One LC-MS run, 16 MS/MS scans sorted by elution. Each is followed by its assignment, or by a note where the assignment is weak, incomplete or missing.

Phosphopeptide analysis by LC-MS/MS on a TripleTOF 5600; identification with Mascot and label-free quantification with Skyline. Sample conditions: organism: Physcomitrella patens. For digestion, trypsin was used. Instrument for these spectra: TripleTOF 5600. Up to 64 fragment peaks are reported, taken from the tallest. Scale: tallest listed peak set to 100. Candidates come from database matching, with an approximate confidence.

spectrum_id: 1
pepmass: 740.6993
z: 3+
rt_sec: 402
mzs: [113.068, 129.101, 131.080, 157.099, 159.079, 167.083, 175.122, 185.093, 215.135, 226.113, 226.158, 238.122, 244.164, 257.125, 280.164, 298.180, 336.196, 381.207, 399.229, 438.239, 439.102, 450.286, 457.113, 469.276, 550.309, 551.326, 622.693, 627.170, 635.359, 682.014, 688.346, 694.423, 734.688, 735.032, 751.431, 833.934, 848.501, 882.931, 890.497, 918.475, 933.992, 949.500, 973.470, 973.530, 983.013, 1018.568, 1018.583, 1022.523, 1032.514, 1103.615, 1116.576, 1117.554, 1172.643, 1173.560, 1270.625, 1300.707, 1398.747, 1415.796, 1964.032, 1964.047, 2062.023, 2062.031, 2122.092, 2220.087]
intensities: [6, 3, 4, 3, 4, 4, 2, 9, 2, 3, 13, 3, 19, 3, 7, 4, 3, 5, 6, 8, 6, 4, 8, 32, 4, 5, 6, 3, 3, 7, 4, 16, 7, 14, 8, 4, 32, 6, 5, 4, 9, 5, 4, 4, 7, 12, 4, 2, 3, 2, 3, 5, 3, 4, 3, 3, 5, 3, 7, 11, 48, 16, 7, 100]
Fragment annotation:
y2 +PK: 244.164
y4 +PQ: 469.276
y6 +PK: 694.423
y15^2: 882.931
y18 +PSL: 2062.023
b2 +GT: 159.079
y1-H2O: 129.101
y10-H3PO4: 1018.568
y15-H3PO4^2: 833.934
y17-H3PO4^2: 933.992
y18-H3PO4: 1964.032
y18-H2O^2: 1022.523
b3-H2O: 238.122
b5-H2O: 438.239
b11-H3PO4: 1103.615
a2: 131.080
parent-H2O^3: 734.688
parent-NH3^3: 735.032
parent: 2220.087
Candidates, best first:
* GTPSLTPRLT(+79.97)PTGS(+79.97)PKPQPK 0.60
* GTPSLT(+79.97)PRLTPTGS(+79.97)PKPQPK 0.15
* GTPSLTPRLT(+79.97)PT(+79.97)GSPKPQPK 0.05

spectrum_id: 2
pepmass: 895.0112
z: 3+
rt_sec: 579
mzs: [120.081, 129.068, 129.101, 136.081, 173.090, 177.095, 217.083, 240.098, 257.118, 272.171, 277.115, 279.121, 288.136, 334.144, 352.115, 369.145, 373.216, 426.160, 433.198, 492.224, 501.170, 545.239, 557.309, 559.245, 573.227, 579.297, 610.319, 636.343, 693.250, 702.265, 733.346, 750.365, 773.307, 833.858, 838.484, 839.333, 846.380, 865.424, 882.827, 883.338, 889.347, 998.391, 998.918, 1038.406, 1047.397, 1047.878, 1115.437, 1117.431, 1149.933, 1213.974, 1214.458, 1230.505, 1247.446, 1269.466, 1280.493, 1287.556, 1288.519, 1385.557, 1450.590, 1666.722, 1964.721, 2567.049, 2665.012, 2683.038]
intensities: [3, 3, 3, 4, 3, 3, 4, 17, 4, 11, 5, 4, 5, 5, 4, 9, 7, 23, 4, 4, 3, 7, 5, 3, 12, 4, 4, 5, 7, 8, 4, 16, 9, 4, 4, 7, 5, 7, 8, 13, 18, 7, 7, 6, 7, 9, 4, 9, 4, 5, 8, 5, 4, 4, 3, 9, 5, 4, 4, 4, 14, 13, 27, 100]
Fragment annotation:
y2 +PR: 272.171
y3 +T: 373.216
y12^2: 693.250
y15^2 +SEY: 882.827
y17 +AE: 1964.721
y18^2 +E: 1047.397
y21^2 +EGF: 1213.974
y5-H3PO4: 579.297
y7-H3PO4: 750.365
y8-H3PO4^2: 433.198
y11-H3PO4: 1230.505
y12-H3PO4: 1287.556
y13-H3PO4: 1450.590
y18-H3PO4^2: 998.391
y22-NH3^2: 1269.466
b2-NH3: 240.098
b3-NH3: 369.145
b4-NH3: 426.160
b5-NH3: 573.227
b6-NH3: 702.265
b7-NH3: 773.307
b10-H2O: 1117.431
b11-H2O: 1280.493
parent-NH3^3: 889.347
int ES: 217.083
int FE: 277.115
imm. F: 120.081
Candidates, best first:
* QQEGFEAESEYGDSYDNGS(+79.97)HTPR 0.98
Mods: phosphorylation on S19; Monoisotopic mass: 2682.0144 Da

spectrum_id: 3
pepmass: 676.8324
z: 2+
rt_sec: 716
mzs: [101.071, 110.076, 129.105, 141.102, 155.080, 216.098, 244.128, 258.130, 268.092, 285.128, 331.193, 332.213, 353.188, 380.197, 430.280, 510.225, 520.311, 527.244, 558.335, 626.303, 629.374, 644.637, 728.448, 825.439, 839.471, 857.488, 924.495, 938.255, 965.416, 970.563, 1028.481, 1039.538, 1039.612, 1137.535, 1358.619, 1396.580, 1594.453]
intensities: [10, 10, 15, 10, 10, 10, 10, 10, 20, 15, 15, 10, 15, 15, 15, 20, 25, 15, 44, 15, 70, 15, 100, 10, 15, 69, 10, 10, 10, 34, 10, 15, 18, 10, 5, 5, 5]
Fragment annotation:
y4: 430.280
y5 +Q: 558.335
y6 +A: 629.374
y7 +V: 728.448
y8 +E: 857.488
y9 +L: 970.563
y11^2 +NS(+79.97): 626.303
b2 +TN: 216.098
y8-H2O: 839.471
b5-H3PO4: 527.244
b9-H3PO4: 924.495
imm. Q: 101.071
Candidates, best first:
* TNS(+79.97)LEVAQVGVR 0.90
* T(+79.97)NSLEVAQVGVR 0.10
Mods: phosphorylation on S3; Monoisotopic mass: 1351.6497 Da

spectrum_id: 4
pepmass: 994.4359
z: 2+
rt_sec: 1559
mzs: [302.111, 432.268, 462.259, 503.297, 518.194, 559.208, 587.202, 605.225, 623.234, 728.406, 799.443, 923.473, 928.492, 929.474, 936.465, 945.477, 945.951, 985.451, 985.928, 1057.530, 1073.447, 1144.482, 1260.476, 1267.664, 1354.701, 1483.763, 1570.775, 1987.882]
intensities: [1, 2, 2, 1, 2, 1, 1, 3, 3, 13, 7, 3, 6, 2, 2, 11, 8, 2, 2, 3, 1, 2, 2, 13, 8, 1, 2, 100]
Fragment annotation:
y5: 503.297
y7 +PQ: 728.406
y8 +A: 799.443
y9 +E: 928.492
y10 +E: 1057.530
y12 +PL: 1267.664
y13 +S: 1354.701
y14 +E: 1483.763
y15 +S: 1570.775
b11: 1260.476
b6-H3PO4: 623.234
parent-NH3^2: 985.928
parent: 1987.882
Candidates, best first:
* S(+79.97)SYSESPLEEAPQASVAR 0.65
* SS(+79.97)YSESPLEEAPQASVAR 0.30

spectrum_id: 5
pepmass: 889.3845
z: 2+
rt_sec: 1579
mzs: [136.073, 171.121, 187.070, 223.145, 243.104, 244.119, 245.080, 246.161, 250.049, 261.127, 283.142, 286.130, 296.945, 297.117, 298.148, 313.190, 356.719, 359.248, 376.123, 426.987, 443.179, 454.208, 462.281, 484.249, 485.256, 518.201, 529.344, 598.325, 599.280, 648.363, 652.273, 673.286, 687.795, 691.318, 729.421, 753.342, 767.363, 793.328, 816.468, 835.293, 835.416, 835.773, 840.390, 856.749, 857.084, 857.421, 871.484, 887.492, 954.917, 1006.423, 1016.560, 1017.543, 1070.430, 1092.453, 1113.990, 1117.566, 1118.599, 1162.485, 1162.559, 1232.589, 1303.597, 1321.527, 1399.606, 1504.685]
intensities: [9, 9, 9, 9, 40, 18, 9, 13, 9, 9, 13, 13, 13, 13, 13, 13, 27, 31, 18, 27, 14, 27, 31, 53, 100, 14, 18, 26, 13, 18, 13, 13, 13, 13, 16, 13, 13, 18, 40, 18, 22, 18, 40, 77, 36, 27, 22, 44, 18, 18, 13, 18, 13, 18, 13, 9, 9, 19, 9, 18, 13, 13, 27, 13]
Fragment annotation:
y2 +AR: 246.161
y5 +AVI: 529.344
y7 +EA: 729.421
y8 +S: 816.468
y9 +A: 887.492
y11 +TE: 1117.566
y12 +D: 1232.589
y13 +S(+79.97): 1399.606
parent-H3PO4^2: 840.390
Candidates, best first:
* GASYS(+79.97)DTEASEAAVIAR 0.90
* GAS(+79.97)YSDTEASEAAVIAR 0.05
Mods: phosphorylation on S5; Monoisotopic mass: 1776.7567 Da

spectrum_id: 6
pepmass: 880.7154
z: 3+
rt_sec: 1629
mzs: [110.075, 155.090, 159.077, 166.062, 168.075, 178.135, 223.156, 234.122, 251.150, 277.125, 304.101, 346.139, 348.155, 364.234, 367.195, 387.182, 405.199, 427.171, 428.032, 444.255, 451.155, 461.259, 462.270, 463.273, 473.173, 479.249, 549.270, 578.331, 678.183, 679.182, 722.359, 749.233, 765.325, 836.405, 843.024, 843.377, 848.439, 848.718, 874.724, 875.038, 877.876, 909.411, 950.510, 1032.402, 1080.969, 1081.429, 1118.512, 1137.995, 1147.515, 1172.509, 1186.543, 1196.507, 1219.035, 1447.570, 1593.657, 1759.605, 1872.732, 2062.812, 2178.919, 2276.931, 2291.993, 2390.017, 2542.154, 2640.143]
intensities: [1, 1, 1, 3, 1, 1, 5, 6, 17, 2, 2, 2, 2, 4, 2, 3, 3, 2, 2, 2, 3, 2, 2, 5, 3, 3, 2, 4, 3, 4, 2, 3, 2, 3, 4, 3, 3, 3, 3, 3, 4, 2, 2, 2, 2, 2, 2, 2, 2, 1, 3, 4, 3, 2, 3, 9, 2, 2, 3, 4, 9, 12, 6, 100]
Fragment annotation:
y3 +EEK: 405.199
y18: 2062.812
y19^2 +V: 1081.429
y20 +D: 2276.931
y21 +I: 2390.017
y22^3 +H: 843.024
b2 +LH: 251.150
b3 +I: 364.234
b5 +DV: 578.331
b7 +EE: 836.405
y3-H2O: 387.182
y15-H3PO4: 1593.657
y20-H3PO4: 2178.919
y21-H3PO4: 2291.993
b4-H2O: 461.259
a2: 223.156
parent-H2O^3: 874.724
parent-NH3^3: 875.038
parent: 2640.143
Candidates, best first:
* LHIDVEEISSTGEDRS(+79.97)NTGDEEK 0.30
* LHIDVEEISSTGEDRSNT(+79.97)GDEEK 0.20
* LHIDVEEISS(+79.97)TGEDRSNTGDEEK 0.15
* LHIDVEEIS(+79.97)STGEDRSNTGDEEK 0.15

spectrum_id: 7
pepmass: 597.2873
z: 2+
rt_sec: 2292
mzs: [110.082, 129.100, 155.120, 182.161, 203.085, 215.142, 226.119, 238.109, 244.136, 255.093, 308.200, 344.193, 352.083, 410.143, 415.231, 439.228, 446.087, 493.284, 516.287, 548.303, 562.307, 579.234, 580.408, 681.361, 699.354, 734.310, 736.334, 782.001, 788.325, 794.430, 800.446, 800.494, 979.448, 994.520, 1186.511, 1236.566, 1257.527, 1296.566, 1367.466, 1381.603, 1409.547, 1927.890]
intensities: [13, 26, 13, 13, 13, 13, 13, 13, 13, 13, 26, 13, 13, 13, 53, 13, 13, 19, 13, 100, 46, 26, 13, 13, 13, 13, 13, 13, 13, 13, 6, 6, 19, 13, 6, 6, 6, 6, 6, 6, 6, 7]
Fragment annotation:
y4: 415.231
y5 +F: 562.307
y6 +H: 699.354
y8 +S(+79.97)I: 979.448
b2 +TI: 215.142
b6-H3PO4: 681.361
parent-H3PO4^2: 548.303
Candidates, best first:
* TIS(+79.97)IHFPNGK 0.90
Mods: phosphorylation on S3; Monoisotopic mass: 1192.5642 Da

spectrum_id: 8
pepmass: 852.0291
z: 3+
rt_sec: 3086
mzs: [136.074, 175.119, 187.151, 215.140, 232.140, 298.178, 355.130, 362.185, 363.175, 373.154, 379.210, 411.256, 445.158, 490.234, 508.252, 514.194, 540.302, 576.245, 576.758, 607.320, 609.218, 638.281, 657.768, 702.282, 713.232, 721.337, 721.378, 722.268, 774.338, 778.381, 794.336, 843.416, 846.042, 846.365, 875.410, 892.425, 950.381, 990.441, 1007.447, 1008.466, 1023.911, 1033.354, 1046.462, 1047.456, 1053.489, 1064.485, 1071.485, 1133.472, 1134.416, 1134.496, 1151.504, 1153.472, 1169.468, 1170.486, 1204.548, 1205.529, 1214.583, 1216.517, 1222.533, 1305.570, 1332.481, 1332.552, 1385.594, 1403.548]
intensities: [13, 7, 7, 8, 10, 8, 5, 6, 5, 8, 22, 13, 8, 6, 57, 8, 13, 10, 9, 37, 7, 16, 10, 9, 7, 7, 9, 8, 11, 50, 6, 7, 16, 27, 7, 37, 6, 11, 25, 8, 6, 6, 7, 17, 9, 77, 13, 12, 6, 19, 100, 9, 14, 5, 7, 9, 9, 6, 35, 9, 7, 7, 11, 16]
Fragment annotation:
y1 +R: 175.119
y2 +G: 232.140
y3 +F: 379.210
y4 +E: 508.252
y5 +V: 607.320
y7 +GN: 778.381
y8 +N: 892.425
y9 +D: 1007.447
y10 +G: 1064.485
y11 +S: 1151.504
y12 +A: 1222.533
y13 +Y: 1385.594
y15^2 +DS: 794.336
y21^2: 1170.486
b2 +TL: 215.140
b5 +T(+79.97)LE: 638.281
b10: 1169.468
b11 +Y: 1332.552
b12 +A: 1403.548
y3-NH3: 362.185
y4-H2O: 490.234
y8-NH3: 875.410
y9-NH3: 990.441
y10-H2O: 1046.462
y10-NH3: 1047.456
y11-NH3: 1134.496
y12-H2O: 1204.548
y12-NH3: 1205.529
b3-H3PO4: 298.178
b4-H3PO4: 411.256
b5-H3PO4: 540.302
b8-NH3: 950.381
b10-H3PO4: 1071.485
b12-H3PO4: 1305.570
parent-H2O^3: 846.042
parent-NH3^3: 846.365
imm. Y: 136.074
Candidates, best first:
* TLT(+79.97)LETNNDSYASGDNGNVEFGR 0.90
* T(+79.97)LTLETNNDSYASGDNGNVEFGR 0.05
Mods: phosphorylation on T3; Monoisotopic mass: 2553.0657 Da

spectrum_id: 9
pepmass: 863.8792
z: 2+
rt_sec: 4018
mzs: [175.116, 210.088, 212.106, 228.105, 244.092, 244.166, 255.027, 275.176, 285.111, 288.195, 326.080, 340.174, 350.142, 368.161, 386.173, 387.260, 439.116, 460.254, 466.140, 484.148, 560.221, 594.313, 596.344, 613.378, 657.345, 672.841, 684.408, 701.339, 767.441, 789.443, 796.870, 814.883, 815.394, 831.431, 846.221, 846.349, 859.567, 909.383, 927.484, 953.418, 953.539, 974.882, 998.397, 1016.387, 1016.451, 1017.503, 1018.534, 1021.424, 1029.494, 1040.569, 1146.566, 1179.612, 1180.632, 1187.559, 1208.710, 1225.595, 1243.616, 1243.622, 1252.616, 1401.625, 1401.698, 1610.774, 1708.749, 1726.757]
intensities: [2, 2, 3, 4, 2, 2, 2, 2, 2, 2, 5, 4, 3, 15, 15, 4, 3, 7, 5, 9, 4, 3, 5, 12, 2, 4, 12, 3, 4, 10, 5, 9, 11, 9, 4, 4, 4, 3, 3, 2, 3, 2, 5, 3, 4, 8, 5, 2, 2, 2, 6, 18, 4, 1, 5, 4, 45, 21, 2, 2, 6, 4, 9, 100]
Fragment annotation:
y1 +R: 175.116
y5: 613.378
y6 +A: 684.408
y7 +M(+15.99): 831.431
y8 +W: 1017.503
y9 +E: 1146.566
y10 +P: 1243.616
y11^2 +T: 672.841
y12 +G: 1401.698
y12^2: 701.339
b3 +S(+79.97)SA: 326.080
b5 +GT: 484.148
y5-NH3: 596.344
y7-CH4SO: 767.441
y10-H2O: 1225.595
b5-H3PO4: 386.173
b5-H2O: 466.140
parent-H3PO4^2: 814.883
parent: 1726.757
int PEWM(+15.99): 560.221
Candidates, best first:
* S(+79.97)SAGTPEWM(+15.99)APEVLR 0.70
* SS(+79.97)AGTPEWM(+15.99)APEVLR 0.30

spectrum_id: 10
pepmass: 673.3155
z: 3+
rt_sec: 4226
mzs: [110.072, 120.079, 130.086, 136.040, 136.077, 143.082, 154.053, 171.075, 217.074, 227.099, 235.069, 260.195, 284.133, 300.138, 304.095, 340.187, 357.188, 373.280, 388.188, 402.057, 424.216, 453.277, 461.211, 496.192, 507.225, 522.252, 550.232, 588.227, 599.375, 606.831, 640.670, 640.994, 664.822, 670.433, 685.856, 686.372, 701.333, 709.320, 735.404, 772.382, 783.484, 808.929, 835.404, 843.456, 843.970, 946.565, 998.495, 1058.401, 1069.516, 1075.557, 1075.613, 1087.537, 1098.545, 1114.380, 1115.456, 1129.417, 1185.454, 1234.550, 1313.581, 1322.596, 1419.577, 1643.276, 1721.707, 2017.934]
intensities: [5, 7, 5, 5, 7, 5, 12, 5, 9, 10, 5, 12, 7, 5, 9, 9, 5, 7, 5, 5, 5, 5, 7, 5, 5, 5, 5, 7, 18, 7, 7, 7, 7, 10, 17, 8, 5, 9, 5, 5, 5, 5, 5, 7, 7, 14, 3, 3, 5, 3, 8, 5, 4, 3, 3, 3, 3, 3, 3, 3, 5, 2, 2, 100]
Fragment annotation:
y2 +IK: 260.195
y3 +I: 373.280
y5 +PE: 599.375
y7 +LA: 783.484
y8 +Y: 946.565
y9 +E: 1075.613
y10^2 +H: 606.831
y12^2 +GT: 685.856
y13^2 +V: 735.404
y14^2 +F: 808.929
b12: 1419.577
y1-NH3: 130.086
y15-H3PO4^2: 843.456
b2-CH4SO: 171.075
b3-H3PO4: 304.095
b5-H3PO4: 550.232
parent-H3PO4^3: 640.670
parent: 2017.934
int PEI: 340.187
imm. H: 110.072
imm. F: 120.079
imm. Y: 136.077
Candidates, best first:
* SM(+15.99)S(+79.97)FVGTHEYLAPEIIK 0.90
* S(+79.97)M(+15.99)SFVGTHEYLAPEIIK 0.10
Mods: oxidation on M2 and phosphorylation on S3; Monoisotopic mass: 2016.9268 Da

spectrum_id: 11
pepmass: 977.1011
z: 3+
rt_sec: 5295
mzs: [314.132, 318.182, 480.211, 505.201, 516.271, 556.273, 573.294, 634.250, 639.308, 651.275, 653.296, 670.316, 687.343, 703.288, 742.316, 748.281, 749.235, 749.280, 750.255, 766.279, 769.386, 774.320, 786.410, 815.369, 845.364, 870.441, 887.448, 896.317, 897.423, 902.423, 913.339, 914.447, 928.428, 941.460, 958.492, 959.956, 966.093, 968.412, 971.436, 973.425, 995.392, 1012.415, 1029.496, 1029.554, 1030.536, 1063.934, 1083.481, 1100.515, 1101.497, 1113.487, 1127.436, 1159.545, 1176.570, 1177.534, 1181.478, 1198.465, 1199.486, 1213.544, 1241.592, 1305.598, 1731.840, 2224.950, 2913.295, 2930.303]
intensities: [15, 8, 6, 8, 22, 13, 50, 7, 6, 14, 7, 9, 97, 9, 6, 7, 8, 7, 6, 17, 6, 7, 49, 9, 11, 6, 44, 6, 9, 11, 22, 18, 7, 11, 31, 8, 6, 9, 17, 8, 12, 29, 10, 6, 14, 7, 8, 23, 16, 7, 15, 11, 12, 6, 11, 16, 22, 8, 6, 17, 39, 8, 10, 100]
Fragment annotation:
y3 +NGK: 318.182
y5 +PT: 516.271
y6 +G: 573.294
y7 +N: 687.343
y8 +V: 786.410
y9 +T: 887.448
y10 +A: 958.492
y12 +M(+15.99)A: 1176.570
y13 +E: 1305.598
y17: 1731.840
b6: 766.279
b7 +F: 913.339
b8 +V: 1012.415
b9 +D: 1127.436
b10 +A: 1198.465
y6-NH3: 556.273
y7-NH3: 670.316
y8-NH3: 769.386
y9-NH3: 870.441
y10-NH3: 941.460
y12-NH3: 1159.545
b7-H3PO4: 815.369
b7-NH3: 896.317
b8-H3PO4: 914.447
b8-NH3: 995.392
b10-H3PO4: 1100.515
b20-H2O: 2224.950
parent-NH3^3: 971.436
int PTD: 314.132
int NNEF: 505.201
Candidates, best first:
* QIS(+79.97)NNEFVDAPTDLEM(+15.99)AATVNGPTNGK 0.99
Mods: phosphorylation on S3 and oxidation on M16; Monoisotopic mass: 2928.2848 Da

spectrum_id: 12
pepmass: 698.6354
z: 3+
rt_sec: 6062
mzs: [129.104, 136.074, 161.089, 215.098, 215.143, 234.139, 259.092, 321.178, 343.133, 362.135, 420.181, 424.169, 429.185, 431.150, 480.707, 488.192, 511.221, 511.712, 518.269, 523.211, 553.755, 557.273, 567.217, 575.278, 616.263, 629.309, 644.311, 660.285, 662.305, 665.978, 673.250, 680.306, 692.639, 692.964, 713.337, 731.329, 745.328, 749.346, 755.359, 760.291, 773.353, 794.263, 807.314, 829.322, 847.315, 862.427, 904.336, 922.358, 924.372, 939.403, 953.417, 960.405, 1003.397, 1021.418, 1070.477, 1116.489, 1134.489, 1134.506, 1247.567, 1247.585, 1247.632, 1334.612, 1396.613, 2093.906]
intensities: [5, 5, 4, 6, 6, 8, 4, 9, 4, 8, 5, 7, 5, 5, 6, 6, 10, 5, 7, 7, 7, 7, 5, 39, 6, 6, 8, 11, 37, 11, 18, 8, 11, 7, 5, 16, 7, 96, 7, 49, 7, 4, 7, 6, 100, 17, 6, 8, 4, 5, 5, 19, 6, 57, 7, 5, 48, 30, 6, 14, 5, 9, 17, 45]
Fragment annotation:
y3 +SSK: 321.178
y3^2: 161.089
y6 +GS(+79.97)Q: 673.250
y7 +S: 760.291
y8 +S: 847.315
y8^2: 424.169
y9 +L: 960.405
y9^2: 480.707
b2 +VD: 215.098
b3 +M(+15.99): 362.135
b9: 1021.418
b10 +L: 1134.506
b11 +L: 1247.585
b12 +S: 1334.612
y1-H2O: 129.104
y6-H3PO4: 575.278
y7-H3PO4: 662.305
y8-H3PO4: 749.346
y8-H2O: 829.322
y9-H3PO4: 862.427
b7-H2O: 745.328
b9-H2O: 1003.397
b10-H2O: 1116.489
b14-NH3^2: 731.329
b17-NH3^2: 922.358
parent-H3PO4^3: 665.978
parent-H2O^3: 692.639
parent-NH3^3: 692.964
parent: 2093.906
int EE: 259.092
Candidates, best first:
* VDM(+15.99)SGKEEELLSSGS(+79.97)QSSK 0.65
* VDM(+15.99)SGKEEELLSSGSQS(+79.97)SK 0.15
* VDM(+15.99)SGKEEELLSSGSQSS(+79.97)K 0.05

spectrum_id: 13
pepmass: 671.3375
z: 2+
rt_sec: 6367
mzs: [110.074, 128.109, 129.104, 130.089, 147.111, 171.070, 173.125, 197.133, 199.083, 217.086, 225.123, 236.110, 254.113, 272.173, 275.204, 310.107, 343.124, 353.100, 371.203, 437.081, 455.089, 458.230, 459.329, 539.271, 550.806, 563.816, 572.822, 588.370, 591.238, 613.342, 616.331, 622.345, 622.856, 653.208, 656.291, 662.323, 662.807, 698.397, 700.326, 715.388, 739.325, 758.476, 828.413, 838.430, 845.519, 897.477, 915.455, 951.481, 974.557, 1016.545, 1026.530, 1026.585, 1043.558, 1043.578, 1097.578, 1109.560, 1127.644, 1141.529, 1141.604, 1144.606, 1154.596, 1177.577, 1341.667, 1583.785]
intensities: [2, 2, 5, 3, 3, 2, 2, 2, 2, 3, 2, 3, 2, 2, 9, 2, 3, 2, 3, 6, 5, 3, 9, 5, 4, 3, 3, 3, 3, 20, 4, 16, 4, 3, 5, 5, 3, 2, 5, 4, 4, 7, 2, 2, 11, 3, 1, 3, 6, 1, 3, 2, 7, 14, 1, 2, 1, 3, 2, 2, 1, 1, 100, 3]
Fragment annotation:
y1 +K: 147.111
y2 +K: 275.204
y4 +AL: 459.329
y5 +E: 588.370
y7 +GL: 758.476
y8 +S: 845.519
y9 +E: 974.557
y10 +S(+79.97): 1141.529
y1-H2O: 129.104
y1-NH3: 130.089
y10-H3PO4: 1043.578
y11-H3PO4: 1144.606
y11-H3PO4^2: 572.822
b11-H3PO4: 1097.578
parent-H3PO4^2: 622.345
parent-H2O^2: 662.323
parent: 1341.667
Candidates, best first:
* VTS(+79.97)ESGLEALKK 0.85
* VT(+79.97)SESGLEALKK 0.10
Mods: phosphorylation on S3; Monoisotopic mass: 1340.6589 Da

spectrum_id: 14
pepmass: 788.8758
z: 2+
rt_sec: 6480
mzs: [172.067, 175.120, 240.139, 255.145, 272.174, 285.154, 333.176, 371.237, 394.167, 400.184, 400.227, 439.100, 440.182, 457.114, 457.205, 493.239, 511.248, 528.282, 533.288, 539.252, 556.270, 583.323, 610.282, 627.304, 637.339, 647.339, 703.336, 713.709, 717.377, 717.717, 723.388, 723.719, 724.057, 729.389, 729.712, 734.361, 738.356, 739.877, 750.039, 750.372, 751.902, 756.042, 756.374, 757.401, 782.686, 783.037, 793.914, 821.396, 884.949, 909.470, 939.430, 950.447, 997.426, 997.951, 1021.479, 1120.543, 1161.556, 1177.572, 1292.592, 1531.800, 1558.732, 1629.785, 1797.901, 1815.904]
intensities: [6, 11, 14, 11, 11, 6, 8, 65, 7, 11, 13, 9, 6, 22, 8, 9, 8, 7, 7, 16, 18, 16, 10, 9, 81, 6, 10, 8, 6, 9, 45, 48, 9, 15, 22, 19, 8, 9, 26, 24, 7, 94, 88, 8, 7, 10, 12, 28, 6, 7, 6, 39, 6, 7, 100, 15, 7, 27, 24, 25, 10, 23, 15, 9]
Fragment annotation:
y3 +GEK: 333.176
y5 +SL: 533.288
y6 +N: 647.339
y7 +S: 734.361
y8 +S: 821.396
y9 +E: 950.447
y10 +A: 1021.479
y10^2: 511.248
y11 +V: 1120.543
y12 +G: 1177.572
y13 +D: 1292.592
y14^2 +L: 703.336
b3 +GNL: 285.154
b4 +D: 400.184
b5 +G: 457.205
b6 +V: 556.270
b7 +A: 627.304
b5-NH3: 440.182
b6-NH3: 539.252
b7-NH3: 610.282
b8-H2O: 738.356
Candidates, best first:
* GNLDGVAESSNSLGEK 0.99
Mods: none; Monoisotopic mass: 1575.7376 Da

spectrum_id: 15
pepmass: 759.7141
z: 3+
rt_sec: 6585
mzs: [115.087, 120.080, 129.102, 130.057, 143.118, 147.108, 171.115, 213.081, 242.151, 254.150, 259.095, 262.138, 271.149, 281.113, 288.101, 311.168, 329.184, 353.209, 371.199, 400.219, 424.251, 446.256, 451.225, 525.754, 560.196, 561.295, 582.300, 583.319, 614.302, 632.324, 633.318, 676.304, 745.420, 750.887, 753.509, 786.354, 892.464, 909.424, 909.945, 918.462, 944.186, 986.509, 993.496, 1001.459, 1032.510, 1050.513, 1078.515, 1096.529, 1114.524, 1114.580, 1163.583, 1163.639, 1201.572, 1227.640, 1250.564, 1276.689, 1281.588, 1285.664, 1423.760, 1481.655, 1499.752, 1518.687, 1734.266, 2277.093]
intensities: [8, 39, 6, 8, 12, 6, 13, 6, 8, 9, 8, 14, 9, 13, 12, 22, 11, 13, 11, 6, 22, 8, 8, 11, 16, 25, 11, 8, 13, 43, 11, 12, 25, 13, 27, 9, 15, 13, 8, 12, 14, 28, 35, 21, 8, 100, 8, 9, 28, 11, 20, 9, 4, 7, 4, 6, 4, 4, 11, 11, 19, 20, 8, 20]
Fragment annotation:
y2 +DK: 262.138
y4 +AI: 446.256
y5 +D: 561.295
y6 +A: 632.324
y7 +I: 745.420
y9 +TM(+15.99): 993.496
y10 +G: 1050.513
y10^2: 525.754
y11 +I: 1163.583
y11^2: 582.300
y12 +L: 1276.689
b2 +AV: 171.115
b3 +A: 242.151
b4 +S: 329.184
b11: 1001.459
b12 +L: 1114.524
b13 +I: 1227.640
y1-H2O: 129.102
y10-H2O: 1032.510
y18-H2O^2: 909.424
b4-H2O: 311.168
b5-H2O: 424.251
b12-H2O: 1096.529
a2: 143.118
Candidates, best first:
* AVASISAGNDDLIGTM(+15.99)IADAIDK 0.99
Mods: oxidation on M16; Monoisotopic mass: 2276.1206 Da

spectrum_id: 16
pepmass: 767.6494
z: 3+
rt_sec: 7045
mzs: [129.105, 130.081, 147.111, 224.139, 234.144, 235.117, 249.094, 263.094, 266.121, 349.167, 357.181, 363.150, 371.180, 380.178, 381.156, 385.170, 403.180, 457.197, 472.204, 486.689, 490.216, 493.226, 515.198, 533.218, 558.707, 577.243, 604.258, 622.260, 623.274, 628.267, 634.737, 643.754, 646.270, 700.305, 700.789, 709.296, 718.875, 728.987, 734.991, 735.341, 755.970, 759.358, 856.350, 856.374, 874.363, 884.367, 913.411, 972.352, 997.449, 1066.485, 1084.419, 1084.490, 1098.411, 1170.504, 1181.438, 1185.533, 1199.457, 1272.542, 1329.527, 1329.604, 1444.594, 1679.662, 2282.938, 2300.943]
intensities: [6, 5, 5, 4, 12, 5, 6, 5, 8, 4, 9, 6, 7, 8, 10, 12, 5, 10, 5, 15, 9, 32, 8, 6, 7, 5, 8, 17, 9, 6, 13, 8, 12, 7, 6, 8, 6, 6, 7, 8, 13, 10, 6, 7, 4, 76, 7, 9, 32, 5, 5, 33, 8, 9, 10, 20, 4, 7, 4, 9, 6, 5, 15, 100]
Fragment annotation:
y1 +K: 147.111
y2 +S: 234.144
y3 +D: 349.167
y5 +GS: 493.226
y6 +E: 622.260
y7^2 +F: 385.170
y8 +D: 884.367
y9 +L: 997.449
y10 +S: 1084.490
y11 +T: 1185.533
y12 +S: 1272.542
y13 +G: 1329.604
y14 +D: 1444.594
b2 +HQ: 266.121
b3 +H: 403.180
b4 +S: 490.216
b5 +S: 577.243
b8 +S(+79.97)LD: 972.352
b8^2: 486.689
b9^2 +G: 515.198
b10^2 +S: 558.707
b13^2 +TSL: 709.296
b15 +DF: 1679.662
y6-H2O: 604.258
y10-H2O: 1066.485
y12-NH3^2: 628.267
b2-NH3: 249.094
b4-H2O: 472.204
b6-H3PO4: 646.270
b7-H3PO4: 759.358
b7-H3PO4^2: 380.178
b10-H2O: 1098.411
b11-H2O: 1199.457
b12-H2O^2: 643.754
b13-NH3^2: 700.789
parent-H3PO4^3: 734.991
Candidates, best first:
* HQHSSS(+79.97)LDGSTSLDFEGSDSK 0.85
* HQHSS(+79.97)SLDGSTSLDFEGSDSK 0.15
Mods: phosphorylation on S6; Monoisotopic mass: 2299.9230 Da